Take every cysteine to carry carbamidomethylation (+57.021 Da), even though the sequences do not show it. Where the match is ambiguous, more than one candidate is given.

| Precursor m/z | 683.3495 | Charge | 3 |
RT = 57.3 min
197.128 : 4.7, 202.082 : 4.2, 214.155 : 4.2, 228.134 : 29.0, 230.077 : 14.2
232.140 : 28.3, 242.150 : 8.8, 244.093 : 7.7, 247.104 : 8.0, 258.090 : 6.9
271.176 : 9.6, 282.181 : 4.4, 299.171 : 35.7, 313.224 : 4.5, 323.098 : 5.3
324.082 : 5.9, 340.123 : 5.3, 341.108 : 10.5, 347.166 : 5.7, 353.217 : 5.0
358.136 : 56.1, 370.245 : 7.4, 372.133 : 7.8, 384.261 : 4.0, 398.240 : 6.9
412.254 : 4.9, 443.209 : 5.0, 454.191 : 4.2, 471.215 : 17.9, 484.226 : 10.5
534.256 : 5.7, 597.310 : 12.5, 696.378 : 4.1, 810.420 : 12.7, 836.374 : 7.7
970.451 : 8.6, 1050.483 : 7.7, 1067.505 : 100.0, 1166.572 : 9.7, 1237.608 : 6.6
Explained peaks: 232.14 y2 +GR; 347.17 y3 +D; 484.23 y4 +H; 597.31 y5 +L; 696.38 y6 +V; 810.42 y7 +N; 970.45 y8 +C; 1067.51 y9 +P; 534.26 y9^2+; 1166.57 y10 +V; 1237.61 y11 +A; 230.08 b2 +ND; 358.14 b3 +Q; 471.22 b4 +L; 1050.48 y9-17; 340.12 b3-18; 341.11 b3-17; 454.19 b4-17; 202.08 a2; 197.13 internal VP; 214.16 internal QL-28; 228.13 internal IGG; 242.15 internal QL; 244.09 internal DQ; 258.09 internal PC; 299.17 internal GGLA; 372.13 internal PCN; 412.25 internal QLIG
Match: NDQLIGGLAVPCNVLHDGR (99%)
Calculated monoisotopic mass: 2047.0269 Da
Precursor mass error: -0.1 ppm
Bond coverage: 13 of 18
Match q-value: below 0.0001
Protein match: C2 domain-containing protein (LMXM_14_1440, E9APZ2)
Location: 174-192
Protein's organism: Leishmania mexicana
Neutral mass: 2047.027 Da

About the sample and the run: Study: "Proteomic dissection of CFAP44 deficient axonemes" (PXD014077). The sample derives from Leishmania mexicana MHOM/GT/2001/U1103. Sample details: strain: MHOM/GT/2001/U1103 Cas9 T7; material: flagellar skeletons (axonemes) of promastigotes; genotype: parental (Cas9 T7); extract: detergent- and salt-insoluble flagellar skeleton fraction. Digestion protease: trypsin. Fragmentation was carried out by HCD, with Q Exactive as the instrument.